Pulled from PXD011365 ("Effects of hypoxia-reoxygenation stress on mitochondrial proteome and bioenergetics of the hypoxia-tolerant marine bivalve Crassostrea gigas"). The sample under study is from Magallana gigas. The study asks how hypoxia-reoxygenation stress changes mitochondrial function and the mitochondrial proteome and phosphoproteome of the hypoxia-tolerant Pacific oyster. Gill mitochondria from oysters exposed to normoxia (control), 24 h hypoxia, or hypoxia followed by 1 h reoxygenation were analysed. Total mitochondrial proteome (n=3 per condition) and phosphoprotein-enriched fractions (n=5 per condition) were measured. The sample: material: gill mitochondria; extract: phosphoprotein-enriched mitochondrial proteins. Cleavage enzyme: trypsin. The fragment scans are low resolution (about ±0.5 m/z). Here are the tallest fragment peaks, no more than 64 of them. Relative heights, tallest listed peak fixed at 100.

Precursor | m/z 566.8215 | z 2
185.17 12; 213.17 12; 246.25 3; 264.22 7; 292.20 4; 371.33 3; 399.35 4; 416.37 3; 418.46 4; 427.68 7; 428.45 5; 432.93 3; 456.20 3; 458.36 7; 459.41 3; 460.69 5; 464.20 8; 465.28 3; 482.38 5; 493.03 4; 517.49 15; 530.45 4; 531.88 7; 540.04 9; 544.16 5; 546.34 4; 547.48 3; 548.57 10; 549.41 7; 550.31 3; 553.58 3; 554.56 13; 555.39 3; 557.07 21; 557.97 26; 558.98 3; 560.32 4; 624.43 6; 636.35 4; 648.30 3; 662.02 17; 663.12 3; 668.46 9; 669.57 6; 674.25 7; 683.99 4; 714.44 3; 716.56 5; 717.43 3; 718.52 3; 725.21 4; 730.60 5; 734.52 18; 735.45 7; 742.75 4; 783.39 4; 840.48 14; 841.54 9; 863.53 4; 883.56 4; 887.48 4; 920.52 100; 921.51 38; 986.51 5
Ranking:
* VIGEGNFAVVK (very high)
Chemical formula: C52H85N13O15 | Theoretical neutral mass: 1131.6288 Da | Explained intensity: 48% | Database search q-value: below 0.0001 | Precursor neutral mass: 1131.628 Da
Peak annotations: y2 246.25, y4 416.37, y7 734.52, y8 863.53, y9 920.52, y10²⁺ 517.49, b2 213.17, b5 456.20, b9 887.48, b10 986.51, y5-NH3 546.34, a2 185.17, a4 371.33, precursor-H2O²⁺ 557.97, y7 M+1 735.45, y9 M+1 921.51